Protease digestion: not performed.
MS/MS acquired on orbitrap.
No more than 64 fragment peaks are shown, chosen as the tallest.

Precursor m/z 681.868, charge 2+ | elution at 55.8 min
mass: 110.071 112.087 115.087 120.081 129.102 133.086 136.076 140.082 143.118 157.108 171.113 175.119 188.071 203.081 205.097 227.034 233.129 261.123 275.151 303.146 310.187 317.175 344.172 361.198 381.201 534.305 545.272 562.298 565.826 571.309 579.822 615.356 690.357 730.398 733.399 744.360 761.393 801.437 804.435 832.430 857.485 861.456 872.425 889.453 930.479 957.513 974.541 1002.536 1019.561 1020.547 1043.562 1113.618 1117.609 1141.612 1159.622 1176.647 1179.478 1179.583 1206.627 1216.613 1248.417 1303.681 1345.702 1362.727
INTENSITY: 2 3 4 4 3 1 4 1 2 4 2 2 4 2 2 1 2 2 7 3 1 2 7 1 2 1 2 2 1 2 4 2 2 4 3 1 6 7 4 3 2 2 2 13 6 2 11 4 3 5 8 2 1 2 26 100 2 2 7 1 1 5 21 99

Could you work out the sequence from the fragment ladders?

In neutral form, the 2+ precursor at m/z 681.868 has a mass of 1361.721 Da.

The y series goes from the C-terminus, and its starting value is water plus a proton (19.018):
y1 205.097: +186.079 = W
y2 361.198: +156.101 = R
y? 730.398: +369.200 = residues not identified by this step
y? 801.437: +71.039 = A
y? 930.479: +129.042 = E
y? 1043.562: +113.083 = L/I
y? 1206.627: +163.065 = Y
Intact peptide (MH+) less the final y ion: 156.10 = R

The b ladder begins at 1.007 (a proton) and is read from the N-terminus:
b? 562.298: +561.291 = residues not identified by this step
b? 690.357: +128.059 = perhaps Q, or A + G (order unknown)
b? 761.393: +71.036 = A
b? 832.430: +71.037 = A
b? 889.453: +57.023 = G
b? 1002.536: +113.083 = L/I
What remains between the final b ion and the whole peptide (MH+, less water)? 342.18 = perhaps R + W (order unknown)

b 690.357 plus y 730.398 differs from the neutral mass plus two protons by 57.02 = G

The matching peptide is RYLEAGAAGLRW; 1361.720 Da is its calculated mass. These steps cannot tell L from I.

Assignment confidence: confident, 99%
Annotated peaks:
- immonium R-NH3, 112.087
- immonium Y, 136.076
- y(1), 205.097
- b(2)-NH3, 303.146
- y(2)-NH3, 344.172
- y(2), 361.198
- b(7)(2+), 381.201
- a(4), 534.305
- b(4)-NH3, 545.272
- b(4), 562.298
- b(11)-NH3(2+), 571.309
- b(11)(2+), 579.822
- b(6), 690.357
- y(7), 730.398
- a(7), 733.399
- b(7)-NH3, 744.360
- b(7), 761.393
- y(8), 801.437
- a(8), 804.435
- b(8), 832.430
- a(9), 861.456
- b(9)-NH3, 872.425
- b(9), 889.453
- y(9), 930.479
- a(10), 974.541
- b(10), 1002.536
- y(10), 1043.562
- b(11)-NH3, 1141.612
- y(11), 1206.627
- precursor, 1362.727